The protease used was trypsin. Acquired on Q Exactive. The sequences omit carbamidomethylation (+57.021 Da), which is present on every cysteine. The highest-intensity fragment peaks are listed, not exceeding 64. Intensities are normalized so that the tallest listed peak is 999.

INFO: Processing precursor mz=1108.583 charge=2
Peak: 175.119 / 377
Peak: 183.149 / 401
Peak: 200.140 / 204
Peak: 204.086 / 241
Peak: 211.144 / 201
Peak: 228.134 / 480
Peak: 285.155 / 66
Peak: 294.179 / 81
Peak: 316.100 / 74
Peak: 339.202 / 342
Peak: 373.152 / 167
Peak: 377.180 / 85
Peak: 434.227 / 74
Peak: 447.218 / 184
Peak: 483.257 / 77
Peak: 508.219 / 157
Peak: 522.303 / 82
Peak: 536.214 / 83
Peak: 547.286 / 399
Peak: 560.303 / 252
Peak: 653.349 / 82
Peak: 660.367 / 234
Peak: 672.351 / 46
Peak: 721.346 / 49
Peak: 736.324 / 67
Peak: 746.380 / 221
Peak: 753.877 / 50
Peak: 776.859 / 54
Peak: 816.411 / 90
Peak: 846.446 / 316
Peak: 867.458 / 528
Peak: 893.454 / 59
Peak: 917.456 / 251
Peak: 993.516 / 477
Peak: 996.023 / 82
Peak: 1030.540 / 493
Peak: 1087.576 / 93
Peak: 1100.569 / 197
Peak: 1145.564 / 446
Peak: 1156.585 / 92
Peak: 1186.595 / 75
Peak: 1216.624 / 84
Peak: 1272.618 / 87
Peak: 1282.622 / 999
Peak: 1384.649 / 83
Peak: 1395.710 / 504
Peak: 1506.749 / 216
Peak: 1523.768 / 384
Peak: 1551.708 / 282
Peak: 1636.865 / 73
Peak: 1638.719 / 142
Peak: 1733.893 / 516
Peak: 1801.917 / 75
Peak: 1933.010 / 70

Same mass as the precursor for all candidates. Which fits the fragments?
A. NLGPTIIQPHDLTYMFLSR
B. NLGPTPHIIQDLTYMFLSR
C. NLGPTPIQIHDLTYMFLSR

(C)
A count of matched b and y ions gives 13 for A, 13 for B and 16 for C.

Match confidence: 99%
Annotated peaks: 1282.62 [y10] | 867.46 [y14++] | 1733.89 [y14] | 1395.71 [y11] | 1030.54 [y8] | 228.13 [b2] | 1145.56 [y9] | 183.15 [int PI-CO] | 1523.77 [y12] | 175.12 [y1] | 339.20 [int PIQ] | 917.46 [y7] | 1506.75 [y12-NH3] | 200.14 [a2] | 211.14 [int PI] | 816.41 [y6] | 653.35 [y5] | 522.30 [y4] | 483.26 [b5] | 1636.87 [y13] | 285.16 [b3] | 753.88 [y12-NH3++]